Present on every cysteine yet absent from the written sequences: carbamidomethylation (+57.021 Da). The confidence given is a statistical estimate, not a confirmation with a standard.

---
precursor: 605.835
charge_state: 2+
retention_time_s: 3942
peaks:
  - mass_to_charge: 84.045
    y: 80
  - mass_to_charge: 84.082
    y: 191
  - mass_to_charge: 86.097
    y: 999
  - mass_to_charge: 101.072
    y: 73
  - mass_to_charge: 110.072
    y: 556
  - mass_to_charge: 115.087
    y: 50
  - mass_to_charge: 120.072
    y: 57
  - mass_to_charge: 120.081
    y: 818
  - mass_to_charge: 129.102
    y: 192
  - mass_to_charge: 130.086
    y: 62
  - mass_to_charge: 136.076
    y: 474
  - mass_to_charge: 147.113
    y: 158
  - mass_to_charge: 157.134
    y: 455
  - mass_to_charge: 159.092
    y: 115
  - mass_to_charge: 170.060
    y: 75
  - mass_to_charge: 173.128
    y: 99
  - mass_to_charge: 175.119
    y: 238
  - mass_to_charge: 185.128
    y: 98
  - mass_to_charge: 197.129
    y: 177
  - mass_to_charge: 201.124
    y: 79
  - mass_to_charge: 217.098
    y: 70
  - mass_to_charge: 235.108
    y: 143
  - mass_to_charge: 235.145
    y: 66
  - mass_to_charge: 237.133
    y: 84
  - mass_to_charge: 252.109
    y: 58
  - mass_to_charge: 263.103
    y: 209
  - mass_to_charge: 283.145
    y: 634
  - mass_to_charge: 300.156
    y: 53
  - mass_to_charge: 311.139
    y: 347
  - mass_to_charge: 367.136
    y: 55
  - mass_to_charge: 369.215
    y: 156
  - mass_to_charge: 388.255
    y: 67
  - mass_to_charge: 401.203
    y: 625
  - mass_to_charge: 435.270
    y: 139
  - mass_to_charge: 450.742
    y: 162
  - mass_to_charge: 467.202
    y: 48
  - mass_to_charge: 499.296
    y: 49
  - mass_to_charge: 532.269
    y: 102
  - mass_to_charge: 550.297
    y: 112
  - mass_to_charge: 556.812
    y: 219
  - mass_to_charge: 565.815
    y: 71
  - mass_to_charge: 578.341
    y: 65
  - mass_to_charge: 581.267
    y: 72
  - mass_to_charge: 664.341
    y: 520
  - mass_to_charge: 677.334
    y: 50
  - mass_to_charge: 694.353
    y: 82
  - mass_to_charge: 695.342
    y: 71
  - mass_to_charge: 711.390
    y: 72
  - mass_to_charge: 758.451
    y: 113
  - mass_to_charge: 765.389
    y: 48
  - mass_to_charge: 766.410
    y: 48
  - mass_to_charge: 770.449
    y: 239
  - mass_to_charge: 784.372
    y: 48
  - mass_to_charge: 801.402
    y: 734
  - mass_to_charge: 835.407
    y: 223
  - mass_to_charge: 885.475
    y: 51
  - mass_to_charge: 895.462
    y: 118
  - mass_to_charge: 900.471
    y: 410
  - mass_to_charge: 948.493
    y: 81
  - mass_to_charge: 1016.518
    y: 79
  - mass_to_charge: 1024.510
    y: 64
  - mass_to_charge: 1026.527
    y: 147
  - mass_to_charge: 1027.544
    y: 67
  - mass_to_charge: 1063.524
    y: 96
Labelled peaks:
147.113,y1 +K
711.390,y5
1026.527,y8 +DSI
185.128,b2 +AI
300.156,b3 +D
765.389,b7
129.102,y1-H2O
130.086,y1-NH3
157.134,a2
84.045,imm(Q-NH3)
84.082,imm(K-NH3)
86.097,imm(L/I)
101.072,imm(Q)
110.072,imm(H)
159.092,imm(W)
Match: AIDSIHQLWK
P(correct): 98%
Next best: none in contention
Elemental formula: C56H87N15O15
Intensity explained: 27%
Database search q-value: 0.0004
Protein: Histone-lysine N-methyltransferase, H3 lysine-79 specific (DOT1L, Q8TEK3)
Organism: Homo sapiens
Measured neutral mass: 1209.655 Da
Residues the ladder does not order: A1-I2, S4-I5, H6-Q7, L8-W9

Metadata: The sample is from Homo sapiens. Conditions of this sample: material: anti-Flag immunoprecipitate from whole-cell lysate; extract: Flag affinity pull-down, SDS-PAGE gel bands. Peptides were produced with trypsin as the protease. Recorded with HCD fragmentation (instrument: Q Exactive HF).